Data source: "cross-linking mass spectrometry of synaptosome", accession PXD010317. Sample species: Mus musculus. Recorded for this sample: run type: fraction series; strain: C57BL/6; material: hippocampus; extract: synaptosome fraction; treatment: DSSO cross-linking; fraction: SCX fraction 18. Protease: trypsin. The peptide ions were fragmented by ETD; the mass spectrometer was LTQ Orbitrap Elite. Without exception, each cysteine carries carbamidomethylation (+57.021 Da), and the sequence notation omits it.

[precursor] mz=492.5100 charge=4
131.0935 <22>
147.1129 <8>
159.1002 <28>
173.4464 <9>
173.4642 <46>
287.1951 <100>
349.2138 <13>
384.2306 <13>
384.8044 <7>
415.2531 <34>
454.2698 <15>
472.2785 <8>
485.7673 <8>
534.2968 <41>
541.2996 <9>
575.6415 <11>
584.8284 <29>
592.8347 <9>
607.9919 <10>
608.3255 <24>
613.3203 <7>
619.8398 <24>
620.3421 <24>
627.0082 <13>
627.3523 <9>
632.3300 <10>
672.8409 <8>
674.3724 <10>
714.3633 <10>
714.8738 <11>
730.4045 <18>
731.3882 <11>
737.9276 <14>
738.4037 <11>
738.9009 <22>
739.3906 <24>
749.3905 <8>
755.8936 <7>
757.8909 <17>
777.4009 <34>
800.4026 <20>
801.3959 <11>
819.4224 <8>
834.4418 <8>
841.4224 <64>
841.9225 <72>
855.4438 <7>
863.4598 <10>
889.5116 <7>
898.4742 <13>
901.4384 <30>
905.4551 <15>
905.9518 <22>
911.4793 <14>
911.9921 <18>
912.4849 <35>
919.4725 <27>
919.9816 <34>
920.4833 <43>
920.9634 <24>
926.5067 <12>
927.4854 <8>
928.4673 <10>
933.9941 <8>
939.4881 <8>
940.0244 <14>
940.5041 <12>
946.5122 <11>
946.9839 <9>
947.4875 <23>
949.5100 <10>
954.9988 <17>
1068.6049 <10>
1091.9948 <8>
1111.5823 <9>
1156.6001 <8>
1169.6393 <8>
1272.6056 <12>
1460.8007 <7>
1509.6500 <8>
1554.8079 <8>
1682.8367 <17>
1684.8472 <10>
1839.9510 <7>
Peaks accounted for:
147.1129: y1 +K
131.0935: z1 +K
287.1951: z2 +R
415.2531: z3 +Q
472.2785: z4 +G
349.2138: z6^2+ +KP
534.2968: z9^2+ +LPC
584.8284: z10^2+ +T
714.3633: z12^2+ +VC
757.8909: z13^2+ +S
911.4793: z16^2+ +IPP
607.9919: z16^3+
454.2698: c4
541.2996: c5 +S
800.4026: c7 +VC
901.4384: c8 +T
1111.5823: c10 +LP
777.4009: c14^2+
841.4224: c15^2+ +Q
919.4725: c16^2+ +R
613.3203: c16^3+
1068.6049: z9+H
1169.6393: z10+H
841.9225: c15^2+ isotope
919.9816: c16^2+ isotope
920.4833: c16^2+ 2nd isotope
Match: EIPPSVCTLPCKPGQRK (99%)
PTMs: only the fixed ones; Chemical formula: C84H143N25O25S2; Monoisotopic mass: 1966.0128 Da; Precursor mass error: -1.0 ppm; Bond coverage: 11 of 16; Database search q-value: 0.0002; Taxon: Mus musculus; Residues the ladder does not order: I2-P4, V6-C7, L9-P10, K12-P13